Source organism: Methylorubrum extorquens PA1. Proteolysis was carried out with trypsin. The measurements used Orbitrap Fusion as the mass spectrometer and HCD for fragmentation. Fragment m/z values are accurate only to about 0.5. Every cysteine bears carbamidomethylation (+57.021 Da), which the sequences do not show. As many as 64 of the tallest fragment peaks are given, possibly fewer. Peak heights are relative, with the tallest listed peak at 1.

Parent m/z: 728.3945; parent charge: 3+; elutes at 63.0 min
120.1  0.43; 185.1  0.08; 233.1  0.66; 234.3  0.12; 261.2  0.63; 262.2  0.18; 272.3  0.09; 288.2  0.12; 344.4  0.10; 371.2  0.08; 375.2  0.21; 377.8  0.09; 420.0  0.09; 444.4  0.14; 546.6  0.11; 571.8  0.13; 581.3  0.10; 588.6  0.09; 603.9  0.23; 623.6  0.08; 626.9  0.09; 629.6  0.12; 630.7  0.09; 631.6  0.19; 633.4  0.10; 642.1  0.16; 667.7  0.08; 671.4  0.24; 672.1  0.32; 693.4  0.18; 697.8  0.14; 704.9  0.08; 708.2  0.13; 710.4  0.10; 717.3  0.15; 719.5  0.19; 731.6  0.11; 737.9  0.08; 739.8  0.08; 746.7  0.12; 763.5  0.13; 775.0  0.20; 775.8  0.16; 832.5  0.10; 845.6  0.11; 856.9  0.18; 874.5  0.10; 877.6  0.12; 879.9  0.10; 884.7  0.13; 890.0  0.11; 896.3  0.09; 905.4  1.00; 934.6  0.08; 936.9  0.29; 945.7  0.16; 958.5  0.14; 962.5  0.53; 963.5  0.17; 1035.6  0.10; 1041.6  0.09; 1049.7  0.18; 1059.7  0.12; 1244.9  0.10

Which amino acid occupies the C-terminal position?
That is lysine (K).

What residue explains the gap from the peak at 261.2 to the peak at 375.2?
The spacing of 114.0 matches asparagine (N), whose residue mass is 114.0.

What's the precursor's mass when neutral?
By the relation M = (m/z − 1.00728) × 3, M is 2182.162 Da.

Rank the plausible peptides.
LFNPYGVMLVNPEKHPTVK, probability 99%

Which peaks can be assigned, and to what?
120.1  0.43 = imm. F; 185.1  0.08 = ?; 233.1  0.66 = a2; 234.3  0.12 = ?; 261.2  0.63 = b2; 262.2  0.18 = ?; 272.3  0.09 = ?; 288.2  0.12 = ?; 344.4  0.10 = ?; 371.2  0.08 = ?; 375.2  0.21 = b3; 377.8  0.09 = ?; 420.0  0.09 = y7²⁺; 444.4  0.14 = y4; 546.6  0.11 = ?; 571.8  0.13 = ?; 581.3  0.10 = y5; 588.6  0.09 = ?; 603.9  0.23 = y16³⁺; 623.6  0.08 = ?; 626.9  0.09 = ?; 629.6  0.12 = ?; 630.7  0.09 = ?; 631.6  0.19 = y11²⁺; 633.4  0.10 = ?; 642.1  0.16 = ?; 667.7  0.08 = ?; 671.4  0.24 = ?; 672.1  0.32 = ?; 693.4  0.18 = ?; 697.8  0.14 = ?; 704.9  0.08 = ?; 708.2  0.13 = ?; 710.4  0.10 = ?; 717.3  0.15 = ?; 719.5  0.19 = ?; 731.6  0.11 = ?; 737.9  0.08 = ?; 739.8  0.08 = ?; 746.7  0.12 = y13²⁺; 763.5  0.13 = ?; 775.0  0.20 = y14²⁺; 775.8  0.16 = ?; 832.5  0.10 = ?; 845.6  0.11 = ?; 856.9  0.18 = y15²⁺; 874.5  0.10 = ?; 877.6  0.12 = ?; 879.9  0.10 = ?; 884.7  0.13 = ?; 890.0  0.11 = ?; 896.3  0.09 = ?; 905.4  1.00 = y16²⁺; 934.6  0.08 = ?; 936.9  0.29 = ?; 945.7  0.16 = ?; 958.5  0.14 = ?; 962.5  0.53 = ?; 963.5  0.17 = ?; 1035.6  0.10 = b9 or y18²⁺; 1041.6  0.09 = ?; 1049.7  0.18 = y9; 1059.7  0.12 = ?; 1244.9  0.10 = ?

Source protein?
Molybdate or tungstate transport (modB, A0A2N9AQE1), residues 219 to 237; the same sequence is also encoded elsewhere (other genes: 1).

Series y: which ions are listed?
y4, y5, y7, y9, y11, y13, y14, y15 and y16.